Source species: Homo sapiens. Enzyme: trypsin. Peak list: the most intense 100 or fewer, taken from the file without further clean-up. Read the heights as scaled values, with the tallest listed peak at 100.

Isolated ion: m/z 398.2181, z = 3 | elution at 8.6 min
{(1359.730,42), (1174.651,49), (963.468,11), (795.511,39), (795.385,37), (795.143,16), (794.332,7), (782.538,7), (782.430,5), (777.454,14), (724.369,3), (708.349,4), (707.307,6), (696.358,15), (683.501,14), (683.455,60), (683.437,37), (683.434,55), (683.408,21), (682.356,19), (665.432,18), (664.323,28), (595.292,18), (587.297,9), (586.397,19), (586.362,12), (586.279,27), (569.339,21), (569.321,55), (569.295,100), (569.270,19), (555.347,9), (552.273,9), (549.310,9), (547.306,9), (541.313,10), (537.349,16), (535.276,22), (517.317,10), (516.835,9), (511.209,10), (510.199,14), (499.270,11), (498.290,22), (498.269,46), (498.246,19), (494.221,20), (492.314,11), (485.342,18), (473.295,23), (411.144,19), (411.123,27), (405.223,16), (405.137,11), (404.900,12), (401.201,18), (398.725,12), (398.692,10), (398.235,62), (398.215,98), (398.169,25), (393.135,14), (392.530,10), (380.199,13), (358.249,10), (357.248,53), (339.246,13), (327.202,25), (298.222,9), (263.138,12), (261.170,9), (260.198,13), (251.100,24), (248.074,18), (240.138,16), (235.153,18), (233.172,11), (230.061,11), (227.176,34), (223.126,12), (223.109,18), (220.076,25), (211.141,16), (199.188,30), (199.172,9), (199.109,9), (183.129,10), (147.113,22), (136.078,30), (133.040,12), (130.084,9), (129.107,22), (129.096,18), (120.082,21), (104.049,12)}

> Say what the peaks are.
130.084	y1-NH3
133.040	a1
136.078	imm Y
147.113	y1
220.076	a2
230.061	b2-H2O
248.074	b2
260.198	y2
357.248	y3
358.249	y3 M+1
398.215	prec+++
473.295	y8++
485.342	y4
510.199	b4
586.397	y5
665.432	y6-H2O
683.437	y6

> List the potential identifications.
C[Carbamidomethyl]SYVPTKPIK
How sure: 99%

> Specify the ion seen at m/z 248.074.
That peak, m/z 248.074, is b2: the first 2 residues (CS), charge 1+.

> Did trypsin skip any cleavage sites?
No missed sites.

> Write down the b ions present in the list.
b2 and b4.